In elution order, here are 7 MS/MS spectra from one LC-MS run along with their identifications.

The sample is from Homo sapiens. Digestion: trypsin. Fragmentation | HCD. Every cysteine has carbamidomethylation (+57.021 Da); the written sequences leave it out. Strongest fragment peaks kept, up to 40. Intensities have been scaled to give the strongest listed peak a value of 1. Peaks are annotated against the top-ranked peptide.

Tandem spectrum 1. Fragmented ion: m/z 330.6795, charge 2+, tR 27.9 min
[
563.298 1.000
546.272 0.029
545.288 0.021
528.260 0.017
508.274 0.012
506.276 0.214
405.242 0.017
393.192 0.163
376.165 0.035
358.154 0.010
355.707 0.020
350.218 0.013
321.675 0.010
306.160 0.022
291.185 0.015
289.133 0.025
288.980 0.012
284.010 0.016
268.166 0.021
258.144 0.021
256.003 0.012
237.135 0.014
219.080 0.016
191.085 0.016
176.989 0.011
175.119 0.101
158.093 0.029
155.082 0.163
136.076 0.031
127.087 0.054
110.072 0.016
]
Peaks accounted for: 127.087 -> a(2); 155.082 -> b(2); 158.093 -> y(1)-NH3; 175.119 -> y(1); 191.085 -> int SM-CO; 219.080 -> int SM; 258.144 -> int GLS; 268.166 -> b(3); 289.133 -> y(2)-NH3; 306.160 -> y(2); 321.675 -> parent-H2O(2+); 376.165 -> y(3)-NH3; 393.192 -> y(3); 506.276 -> y(4); 545.288 -> y(5)-H2O; 546.272 -> y(5)-NH3; 563.298 -> y(5)
Matches:
* PGLSMR: 0.99
Cleavages seen: 5 of 5

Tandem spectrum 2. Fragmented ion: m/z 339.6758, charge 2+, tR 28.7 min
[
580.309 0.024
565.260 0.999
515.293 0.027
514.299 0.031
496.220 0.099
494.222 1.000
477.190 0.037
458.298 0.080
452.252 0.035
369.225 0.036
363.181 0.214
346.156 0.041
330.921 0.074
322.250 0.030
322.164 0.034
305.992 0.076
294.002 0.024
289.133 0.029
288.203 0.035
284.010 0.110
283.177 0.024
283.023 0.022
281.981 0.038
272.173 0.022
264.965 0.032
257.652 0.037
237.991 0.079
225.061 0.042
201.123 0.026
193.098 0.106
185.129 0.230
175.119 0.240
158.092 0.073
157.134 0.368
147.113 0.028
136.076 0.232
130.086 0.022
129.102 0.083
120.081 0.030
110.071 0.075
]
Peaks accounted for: 157.134 -> a(2); 158.092 -> y(1)-NH3; 175.119 -> y(1); 185.129 -> b(2); 289.133 -> y(2)-NH3; 346.156 -> y(3)-NH3; 363.181 -> y(3); 494.222 -> y(4); 565.260 -> y(5)
Matches:
* IAMGMR: 0.95
Cleavages seen: 4 of 5

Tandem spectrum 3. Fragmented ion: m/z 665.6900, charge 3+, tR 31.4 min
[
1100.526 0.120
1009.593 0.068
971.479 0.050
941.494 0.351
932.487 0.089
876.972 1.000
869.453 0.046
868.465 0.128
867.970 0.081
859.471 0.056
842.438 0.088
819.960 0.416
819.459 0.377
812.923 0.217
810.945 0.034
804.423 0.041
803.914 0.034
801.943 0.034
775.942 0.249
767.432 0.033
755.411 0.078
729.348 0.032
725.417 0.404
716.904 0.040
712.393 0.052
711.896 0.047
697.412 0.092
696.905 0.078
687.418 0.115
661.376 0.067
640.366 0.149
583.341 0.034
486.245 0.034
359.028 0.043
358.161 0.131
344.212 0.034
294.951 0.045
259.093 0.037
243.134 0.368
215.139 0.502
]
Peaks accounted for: 215.139 -> a(2); 243.134 -> b(2); 344.212 -> y(6)(2+); 358.161 -> b(3); 583.341 -> y(11)(2+); 640.366 -> y(12)(2+); 687.418 -> y(6); 696.905 -> y(13)(2+); 697.412 -> y(13)(2+) iso1; 716.904 -> y(14)-NH3(2+); 725.417 -> y(14)(2+); 767.432 -> y(15)-NH3(2+); 775.942 -> y(15)(2+); 810.945 -> y(16)-NH3(2+); 819.459 -> y(16)(2+); 819.960 -> y(16)(2+) iso1; 867.970 -> y(17)-H2O(2+); 868.465 -> y(17)-NH3(2+); 876.972 -> y(17)(2+); 932.487 -> y(18)-H2O(2+); 941.494 -> y(18)(2+)
Matches:
* IEDSTGLNRPGPAPLSSRK: 0.90
Cleavages seen: 9 of 18; Organism: Homo sapiens

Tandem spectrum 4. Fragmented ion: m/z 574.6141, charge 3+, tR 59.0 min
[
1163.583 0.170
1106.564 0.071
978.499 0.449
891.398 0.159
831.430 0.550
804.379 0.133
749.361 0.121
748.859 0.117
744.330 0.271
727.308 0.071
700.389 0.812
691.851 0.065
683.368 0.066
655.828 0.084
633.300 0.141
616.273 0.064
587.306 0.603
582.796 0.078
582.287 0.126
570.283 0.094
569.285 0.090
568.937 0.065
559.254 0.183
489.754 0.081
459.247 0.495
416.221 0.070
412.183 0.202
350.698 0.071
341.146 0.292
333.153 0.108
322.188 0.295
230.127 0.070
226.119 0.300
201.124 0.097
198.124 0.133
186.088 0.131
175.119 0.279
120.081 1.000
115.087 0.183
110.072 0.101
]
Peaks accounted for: 110.072 -> H immonium; 120.081 -> F immonium; 175.119 -> y(1); 186.088 -> int GQ; 198.124 -> a(2); 226.119 -> b(2); 230.127 -> y(3)(2+); 322.188 -> y(2); 341.146 -> b(3); 350.698 -> y(5)(2+); 412.183 -> b(4); 416.221 -> y(6)(2+); 459.247 -> y(3); 489.754 -> y(7)(2+); 559.254 -> b(5); 568.937 -> parent-NH3(3+); 570.283 -> y(4)-NH3; 587.306 -> y(4); 616.273 -> b(6); 655.828 -> y(10)(2+); 683.368 -> y(5)-NH3; 700.389 -> y(5); 727.308 -> b(7)-NH3; 744.330 -> b(7); 748.859 -> y(12)(2+); 749.361 -> y(12)(2+) iso1; 804.379 -> y(13)-NH3(2+); 831.430 -> y(6); 891.398 -> b(8); 978.499 -> y(7); 1106.564 -> y(8); 1163.583 -> y(9)
Matches:
* PQDAFGQFMLQHFR: 0.99
Cleavages seen: 12 of 13; Organism: Homo sapiens

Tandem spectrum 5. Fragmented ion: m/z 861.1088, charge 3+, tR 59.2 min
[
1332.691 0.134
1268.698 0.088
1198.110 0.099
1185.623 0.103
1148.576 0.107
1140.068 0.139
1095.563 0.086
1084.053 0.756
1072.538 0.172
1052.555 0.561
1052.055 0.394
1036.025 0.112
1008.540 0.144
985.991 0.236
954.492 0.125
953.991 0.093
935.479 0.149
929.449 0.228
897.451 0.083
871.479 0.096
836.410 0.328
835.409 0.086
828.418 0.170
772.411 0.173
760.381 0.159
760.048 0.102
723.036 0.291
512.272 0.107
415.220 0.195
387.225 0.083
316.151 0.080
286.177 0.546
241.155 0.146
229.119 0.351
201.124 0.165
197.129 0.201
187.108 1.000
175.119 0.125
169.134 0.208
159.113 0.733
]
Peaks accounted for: 159.113 -> a(2); 169.134 -> int PV-CO; 175.119 -> y(1); 187.108 -> b(2); 197.129 -> int PV; 201.124 -> int LS; 229.119 -> int VE; 286.177 -> b(3); 316.151 -> int LSD; 387.225 -> a(4); 415.220 -> b(4); 512.272 -> b(5); 772.411 -> y(7)-CH4SO; 828.418 -> y(13)(2+); 836.410 -> y(7); 871.479 -> y(8)-CH4SO; 897.451 -> y(15)-CH4SO(2+); 929.449 -> y(15)(2+); 935.479 -> y(8); 953.991 -> y(16)-CH4SO(2+); 954.492 -> y(16)-CH4SO(2+) iso1; 985.991 -> y(16)(2+); 1008.540 -> y(9)-CH4SO; 1052.055 -> y(18)-CH4SO(2+); 1052.555 -> y(18)-CH4SO(2+) iso1; 1072.538 -> y(9); 1084.053 -> y(18)(2+); 1140.068 -> y(19)-NH3(2+); 1148.576 -> y(19)(2+); 1185.623 -> y(10); 1198.110 -> y(20)(2+); 1268.698 -> y(11)-CH4SO; 1332.691 -> y(11)
Matches:
* SVVEPVLSDWHFLHVGTM(+15.99)AWVR: 0.99
Cleavages seen: 13 of 21; Organism: Homo sapiens

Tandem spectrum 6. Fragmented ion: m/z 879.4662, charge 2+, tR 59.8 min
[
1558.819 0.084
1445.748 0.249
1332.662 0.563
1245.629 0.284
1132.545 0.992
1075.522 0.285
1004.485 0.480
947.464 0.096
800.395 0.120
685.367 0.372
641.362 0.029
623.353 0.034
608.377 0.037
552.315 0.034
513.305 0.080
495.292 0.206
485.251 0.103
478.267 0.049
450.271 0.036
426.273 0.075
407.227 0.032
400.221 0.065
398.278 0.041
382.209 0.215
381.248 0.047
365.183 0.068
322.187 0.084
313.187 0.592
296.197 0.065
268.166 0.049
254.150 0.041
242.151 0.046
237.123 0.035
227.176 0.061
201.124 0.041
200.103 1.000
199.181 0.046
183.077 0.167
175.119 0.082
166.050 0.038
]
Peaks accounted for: 175.119 -> y(1); 183.077 -> b(2)-NH3; 199.181 -> int IL-CO; 200.103 -> b(2); 201.124 -> int LS; 227.176 -> int IL; 242.151 -> int QI; 313.187 -> b(3); 322.187 -> y(2); 398.278 -> a(4); 426.273 -> b(4); 485.251 -> y(3); 495.292 -> b(5)-H2O; 513.305 -> b(5); 608.377 -> b(6)-H2O; 685.367 -> y(5); 800.395 -> y(6); 947.464 -> y(7); 1004.485 -> y(8); 1075.522 -> y(9); 1132.545 -> y(10); 1245.629 -> y(11); 1332.662 -> y(12); 1445.748 -> y(13); 1558.819 -> y(14)
Matches:
* AQILSLGAGFDSLYFR: 0.99
Cleavages seen: 13 of 15; Organism: Homo sapiens

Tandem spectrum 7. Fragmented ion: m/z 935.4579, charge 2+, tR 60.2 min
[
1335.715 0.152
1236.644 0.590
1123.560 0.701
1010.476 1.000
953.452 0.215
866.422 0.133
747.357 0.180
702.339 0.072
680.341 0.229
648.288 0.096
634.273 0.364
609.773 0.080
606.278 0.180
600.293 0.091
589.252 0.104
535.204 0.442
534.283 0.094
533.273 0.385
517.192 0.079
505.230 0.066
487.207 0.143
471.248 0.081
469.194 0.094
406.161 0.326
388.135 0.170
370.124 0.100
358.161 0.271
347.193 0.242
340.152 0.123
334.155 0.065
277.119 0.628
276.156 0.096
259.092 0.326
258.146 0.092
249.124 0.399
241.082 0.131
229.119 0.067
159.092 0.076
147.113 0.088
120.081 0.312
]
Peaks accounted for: 120.081 -> F immonium; 147.113 -> y(1); 159.092 -> W immonium; 229.119 -> int EV; 241.082 -> int EE-H2O; 249.124 -> a(2); 258.146 -> y(2)-H2O; 259.092 -> int EE; 276.156 -> y(2); 277.119 -> b(2); 334.155 -> int WF; 340.152 -> int EEV-H2O; 347.193 -> y(3); 358.161 -> int EEV; 370.124 -> int EEE-H2O; 388.135 -> int EEE; 406.161 -> b(3); 471.248 -> int EEVI; 487.207 -> int EEEV; 517.192 -> b(4)-H2O; 533.273 -> y(4); 535.204 -> b(4); 606.278 -> a(5); 634.273 -> b(5); 680.341 -> y(5); 747.357 -> b(6); 866.422 -> y(6); 953.452 -> y(7); 1010.476 -> y(8); 1123.560 -> y(9); 1236.644 -> y(10); 1335.715 -> y(11)
Matches:
* FEEEVIIGSWFWAEK: 0.99
Cleavages seen: 13 of 14; Organism: Homo sapiens